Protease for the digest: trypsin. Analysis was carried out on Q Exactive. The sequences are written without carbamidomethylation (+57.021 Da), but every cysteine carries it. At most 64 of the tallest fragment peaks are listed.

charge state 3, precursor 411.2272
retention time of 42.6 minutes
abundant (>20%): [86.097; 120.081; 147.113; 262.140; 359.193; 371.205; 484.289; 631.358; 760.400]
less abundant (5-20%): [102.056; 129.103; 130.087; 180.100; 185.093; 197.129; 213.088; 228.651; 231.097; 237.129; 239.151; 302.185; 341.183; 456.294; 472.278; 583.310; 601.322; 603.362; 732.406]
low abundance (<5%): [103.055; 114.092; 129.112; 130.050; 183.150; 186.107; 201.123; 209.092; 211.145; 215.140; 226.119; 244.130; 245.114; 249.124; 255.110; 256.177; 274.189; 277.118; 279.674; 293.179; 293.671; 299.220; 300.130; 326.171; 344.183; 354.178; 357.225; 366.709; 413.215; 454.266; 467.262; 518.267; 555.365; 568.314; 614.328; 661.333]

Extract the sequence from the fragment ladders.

With m/z 411.2272 and charge 3+, the precursor has a neutral mass of 1230.660 Da.

We read the y series from the C-terminus, starting from water plus a proton (19.018):
y1 147.113: +128.095 = K
y2 262.140: +115.027 = D
y3 359.193: +97.053 = P
y4 472.278: +113.085 = L/I
y5 601.322: +129.044 = E
How far from the last y ion to MH+? 630.35 = a stretch that the mass alone does not identify

The b ladder begins at 1.007 (a proton) and is read from the N-terminus:
b2 256.177: +255.170 = a gap that fits R + V (order open)
b3 371.205: +115.028 = D
b4 484.289: +113.084 = L/I
b5 631.358: +147.069 = F
b6 760.400: +129.042 = E

These singly charged ions give only part of the sequence: [gap 255.170]DLFELPDK. Mass does not tell L from I, so L stands for either.

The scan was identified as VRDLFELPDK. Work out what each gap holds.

VR weighs 255.170, for the gap of 255.170.
Its calculated mass is 1230.661 Da, and the precursor gives 1230.660.

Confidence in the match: 99%
Fragment ions: [(147.113, "y1"), (262.140, "y2"), (359.193, "y3"), (180.100, "y3^2+"), (472.278, "y4"), (601.322, "y5"), (326.171, "y8^3+"), (256.177, "b2"), (371.205, "b3"), (186.107, "b3^2+"), (484.289, "b4"), (631.358, "b5"), (760.400, "b6"), (129.103, "y1-H2O"), (130.087, "y1-NH3"), (244.130, "y2-H2O"), (245.114, "y2-NH3"), (341.183, "y3-H2O"), (454.266, "y4-H2O"), (583.310, "y5-H2O"), (239.151, "b2-NH3"), (354.178, "b3-NH3"), (467.262, "b4-NH3"), (614.328, "b5-NH3"), (456.294, "a4"), (603.362, "a5"), (732.406, "a6"), (183.150, "LP-CO internal"), (185.093, "PD-CO internal"), (211.145, "LP internal"), (213.088, "PD internal"), (249.124, "FE-CO internal"), (277.118, "FE internal"), (86.097, "immonium L/I"), (102.056, "immonium E"), (120.081, "immonium F"), (129.112, "immonium R")]